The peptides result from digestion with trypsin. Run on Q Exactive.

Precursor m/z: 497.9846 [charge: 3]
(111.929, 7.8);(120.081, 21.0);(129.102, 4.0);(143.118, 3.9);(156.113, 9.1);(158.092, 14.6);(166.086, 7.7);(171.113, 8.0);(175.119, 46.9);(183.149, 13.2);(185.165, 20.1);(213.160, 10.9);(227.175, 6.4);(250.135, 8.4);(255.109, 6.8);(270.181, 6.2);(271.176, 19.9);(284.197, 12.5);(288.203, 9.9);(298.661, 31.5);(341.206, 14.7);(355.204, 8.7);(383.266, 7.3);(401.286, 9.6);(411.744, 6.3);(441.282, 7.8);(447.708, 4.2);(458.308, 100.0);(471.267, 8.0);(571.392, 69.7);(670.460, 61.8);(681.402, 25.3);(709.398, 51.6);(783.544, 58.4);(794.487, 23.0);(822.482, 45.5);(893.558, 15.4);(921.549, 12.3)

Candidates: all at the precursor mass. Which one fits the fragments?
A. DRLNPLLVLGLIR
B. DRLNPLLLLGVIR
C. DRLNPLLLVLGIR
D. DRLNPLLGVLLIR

DRLNPLLVLGLIR, labeled A. The matched b and y ions number 14 for A, 10 for B, 11 for C and 11 for D.

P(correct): 0.99
Peaks accounted for:
  458.308 y4
  571.392 y5
  670.460 y6
  783.544 y7
  709.398 b6
  175.119 y1
  822.482 b7
  298.661 b5 2+
  681.402 a6
  794.487 a7
  185.165 int. LV-CO
  271.176 y2-NH3
  893.558 a8
  158.092 y1-NH3
  284.197 int. LGL
  921.549 b8
  213.160 int. LV
  288.203 y2
  401.286 y3
  355.204 b6 2+
  250.135 b4 2+
  171.113 int. LG
  441.282 y4-NH3
  383.266 int. LVLG
  255.109 b2-NH3
  227.175 int. LL
  411.744 b7 2+
  270.181 int. VLG
  143.118 int. LG-CO